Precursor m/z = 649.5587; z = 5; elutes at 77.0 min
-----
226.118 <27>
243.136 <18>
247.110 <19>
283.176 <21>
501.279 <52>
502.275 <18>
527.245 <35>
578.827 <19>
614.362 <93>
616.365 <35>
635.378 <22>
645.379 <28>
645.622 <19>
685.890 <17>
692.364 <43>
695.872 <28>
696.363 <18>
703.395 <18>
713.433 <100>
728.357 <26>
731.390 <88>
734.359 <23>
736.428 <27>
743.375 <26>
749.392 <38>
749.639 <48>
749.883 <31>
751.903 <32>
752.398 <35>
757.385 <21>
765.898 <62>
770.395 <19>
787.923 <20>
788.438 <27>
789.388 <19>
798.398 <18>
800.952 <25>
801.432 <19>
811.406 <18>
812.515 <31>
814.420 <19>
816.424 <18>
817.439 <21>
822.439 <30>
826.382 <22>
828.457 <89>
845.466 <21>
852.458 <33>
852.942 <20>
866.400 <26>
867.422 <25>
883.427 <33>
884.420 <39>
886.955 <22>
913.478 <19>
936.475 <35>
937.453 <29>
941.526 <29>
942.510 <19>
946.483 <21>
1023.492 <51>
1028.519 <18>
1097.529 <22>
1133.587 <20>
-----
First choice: QVERHLQHQLGGFLETTLSKLPNLESLR [fairly high]
Modifications: none | Molecular formula: C143H235N43O43 | Theoretical neutral mass: 3242.7524 Da | Intensity explained: 22% | Source protein: KAT8 regulatory NSL complex subunit 1 (Kansl1, Q80TG1) | Observed mass: 3242.757 Da | Order not fixed by the main ion series: Q1-H8, Q9-G12, S19-K20, P22-R28
Peaks accounted for: 828.457 = y7; 941.526 = y8; 578.827 = y10^2; 635.378 = y11^2; 685.890 = y12^2; 736.428 = y13^2; 800.952 = y14^2; 1028.519 = b8; 692.364 = b12^2; 765.898 = b13^2; 822.439 = b14^2; 886.955 = b15^2; 757.385 = b13-NH3^2

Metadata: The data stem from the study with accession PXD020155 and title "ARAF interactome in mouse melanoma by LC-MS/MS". Sample: Mus musculus. Conditions of this sample: strain: NRAS-mutated mouse melanoma cells; material: cultured melanoma cells; medium: HAM F-12 with 10% fetal bovine serum; extract: anti-ARAF immunoprecipitation, on-bead tryptic digest. Peptides were produced with trypsin as the protease. Setup: Q Exactive HF-X, HCD.